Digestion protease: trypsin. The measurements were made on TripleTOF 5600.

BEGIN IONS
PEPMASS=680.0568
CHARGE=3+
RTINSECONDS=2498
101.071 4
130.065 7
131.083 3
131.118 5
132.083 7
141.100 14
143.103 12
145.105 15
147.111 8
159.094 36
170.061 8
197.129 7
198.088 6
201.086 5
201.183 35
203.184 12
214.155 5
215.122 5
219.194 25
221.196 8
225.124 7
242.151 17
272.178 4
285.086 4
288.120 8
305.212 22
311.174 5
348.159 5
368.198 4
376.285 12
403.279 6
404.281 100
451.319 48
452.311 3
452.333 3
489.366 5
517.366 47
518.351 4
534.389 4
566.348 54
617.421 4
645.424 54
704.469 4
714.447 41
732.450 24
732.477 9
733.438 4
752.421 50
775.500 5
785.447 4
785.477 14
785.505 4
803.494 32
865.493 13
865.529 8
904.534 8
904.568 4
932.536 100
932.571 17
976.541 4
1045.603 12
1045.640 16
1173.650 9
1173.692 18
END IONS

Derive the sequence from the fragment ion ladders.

The precursor ion (m/z 680.0568, charge 3+) has a neutral mass of 2037.149 Da.

The y series is read from the C-terminus and starts from water plus a proton (19.018):
y1 451.319: +432.301 = K(+304.21)
y2 566.348: +115.029 = D
y3 752.421: +186.073 = W
y4 865.493: +113.072 = L/I
What remains between the final y ion and the whole peptide (MH+)? 1172.66 = a stretch of undetermined residues

b series, reading in from the N-terminus, initial value a proton (1.007):
b1 404.281: +403.274 = V with the terminal +304.21
b2 517.366: +113.085 = L/I
b3 645.424: +128.058 = Q
b4 732.450: +87.026 = S
b5 803.494: +71.044 = A
b6 932.536: +129.042 = E
b7 1045.603: +113.067 = L/I

b 1045.603 plus y 865.493 differs from the neutral mass plus two protons by 128.07 = Q

The spectrum matches [+304.2054]-VLQSAELQLWDK[+304.2054], whose calculated mass is 2037.172 Da. These steps cannot tell L from I.

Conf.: 99%
Fragment matches:
932.536,b6
404.281,b1
645.424,b3
566.348,y2
752.421,y3
451.319,y1
517.366,b2
714.447,b4-H2O
159.094,imm(W)
803.494,b5
732.450,b4
305.212,whole tag
1173.692,b8
242.151,internal LQ
785.477,b5-H2O
865.493,y4
1045.603,b7
376.285,a1
904.534,a6
288.120,internal SAE
489.366,a2
214.155,internal LQ-CO
201.086,internal AE
775.500,a5
368.198,y3-NH3²⁺
976.541,y5-NH3
617.421,a3
101.071,imm(Q)